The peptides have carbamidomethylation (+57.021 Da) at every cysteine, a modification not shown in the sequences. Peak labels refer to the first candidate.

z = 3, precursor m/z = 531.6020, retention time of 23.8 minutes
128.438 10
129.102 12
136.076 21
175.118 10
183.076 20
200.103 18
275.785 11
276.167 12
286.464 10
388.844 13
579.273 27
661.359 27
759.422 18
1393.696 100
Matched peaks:
m/z 1393.70: y12+
m/z 579.27: y5+
m/z 136.08: imm. Y
m/z 183.08: b2-NH3+
m/z 200.10: b2+
m/z 276.17: y2+
m/z 175.12: y1+
Best candidate: AQPPTKDYLSSETR
Reliability: fairly confident, 90%
Modifications: none; Chemical formula: C68H109N19O25; Precursor mass error: -0.0 ppm; Share of listed intensity explained: 67%; Bonds covered: 4 of 13; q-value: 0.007

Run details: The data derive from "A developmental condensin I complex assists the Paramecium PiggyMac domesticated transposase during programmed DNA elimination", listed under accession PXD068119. Biological source: Paramecium tetraurelia. Proteins were digested with trypsin. The instrument in this experiment was timsTOF Pro 2.